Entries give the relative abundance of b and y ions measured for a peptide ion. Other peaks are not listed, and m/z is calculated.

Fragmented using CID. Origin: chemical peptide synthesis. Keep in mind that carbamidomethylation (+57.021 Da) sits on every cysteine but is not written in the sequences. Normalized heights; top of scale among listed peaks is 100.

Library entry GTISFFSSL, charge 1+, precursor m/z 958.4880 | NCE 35
<pre>
[306.166, 5] <y3>
[453.234, 26] <y4>
[506.261, 26] <b5>
[600.303, 44] <y5>
[653.329, 85] <b6>
[687.335, 49] <y6>
[740.361, 69] <b7>
[800.419, 28] <y7>
[827.393, 100] <b8>
</pre>

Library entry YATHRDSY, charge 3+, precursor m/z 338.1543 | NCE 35
<pre>
[182.081, 3] <y1>
[235.108, 3] <b2>
[372.675, 1] <b6^2+>
[389.678, 29] <y6^2+>
[416.191, 17] <b7^2+>
[425.196, 100] <y7^2+>
[540.241, 1] <y4>
</pre>

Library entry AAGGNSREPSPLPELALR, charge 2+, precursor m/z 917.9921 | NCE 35
<pre>
[288.203, 2] <y2>
[359.240, 2] <y3>
[371.167, 1] <b5>
[464.218, 1] <b10^2+>
[472.324, 24] <y4>
[498.298, 2] <y9^2+>
[512.744, 1] <b11^2+>
[569.286, 2] <b12^2+>
[601.367, 5] <y5>
[611.346, 2] <y11^2+>
[614.300, 16] <b7>
[617.812, 2] <b13^2+>
[682.334, 6] <b14^2+>
[689.396, 4] <y12^2+>
[698.420, 28] <y6>
[732.912, 7] <y13^2+>
[738.876, 6] <b15^2+>
[743.343, 33] <b8>
[774.394, 5] <b16^2+>
[811.504, 7] <y7>
[818.444, 6] <y15^2+>
[830.936, 2] <b17^2+>
[840.396, 2] <b9>
[846.955, 12] <y16^2+>
[882.474, 9] <y17^2+>
[908.556, 47] <y8>
[927.428, 6] <b10>
[995.588, 7] <y9>
[1024.481, 2] <b11>
[1092.641, 100] <y10>
[1137.565, 42] <b12>
[1221.684, 21] <y11>
[1234.617, 2] <b13>
[1363.660, 31] <b14>
[1476.744, 5] <b15>
[1547.781, 4] <b16>
[1660.865, 12] <b17>
</pre>

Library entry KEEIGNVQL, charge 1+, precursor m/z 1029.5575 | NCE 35
<pre>
[387.187, 3] <b3>
[500.271, 13] <b4>
[530.293, 2] <y5>
[557.293, 10] <b5>
[643.377, 17] <y6>
[671.336, 16] <b6>
[770.404, 100] <b7>
[772.420, 7] <y7>
[898.463, 65] <b8>
[901.463, 6] <y8>
</pre>

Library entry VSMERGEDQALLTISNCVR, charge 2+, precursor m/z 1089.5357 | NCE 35
<pre>
[538.300, 2] <y9^2+>
[603.292, 5] <b5>
[635.293, 4] <y5>
[660.313, 2] <b6>
[665.327, 2] <b12^2+>
[695.361, 2] <y12^2+>
[715.851, 1] <b13^2+>
[748.377, 4] <y6>
[759.883, 5] <y13^2+>
[772.393, 1] <b14^2+>
[788.393, 2] <y14^2+>
[789.356, 10] <b7>
[815.909, 2] <b15^2+>
[849.425, 11] <y7>
[866.444, 10] <y15^2+>
[872.930, 3] <b16^2+>
[904.383, 96] <b8>
[930.965, 3] <y16^2+>
[962.509, 10] <y8>
[996.485, 7] <y17^2+>
[1002.480, 9] <b18^2+>
[1032.442, 7] <b9>
[1040.001, 7] <y18^2+>
[1075.593, 13] <y9>
[1103.479, 2] <b10>
[1146.630, 4] <y10>
[1216.563, 5] <b11>
[1274.688, 100] <y11>
[1329.647, 6] <b12>
[1389.715, 12] <y12>
[1430.694, 3] <b13>
[1543.778, 4] <b14>
[1575.780, 9] <y14>
[1630.811, 1] <b15>
[1744.853, 1] <b16>
[1904.884, 1] <b17>
</pre>

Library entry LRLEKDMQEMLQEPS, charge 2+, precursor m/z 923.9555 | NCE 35
<pre>
[460.204, 1] <y4>
[512.319, 7] <b4>
[573.288, 2] <y5>
[637.815, 2] <b10^2+>
[640.414, 6] <b5>
[694.357, 4] <b11^2+>
[704.328, 2] <y6>
[755.441, 13] <b6>
[758.387, 19] <b12^2+>
[822.908, 100] <b13^2+>
[833.371, 1] <y7>
[867.413, 4] <y14^2+>
[871.434, 11] <b14^2+>
[886.482, 5] <b7>
[1014.540, 8] <b8>
[1092.470, 2] <y9>
[1143.583, 12] <b9>
[1274.623, 13] <b10>
[1335.592, 2] <y11>
[1387.707, 16] <b11>
[1515.766, 11] <b12>
[1644.808, 14] <b13>
</pre>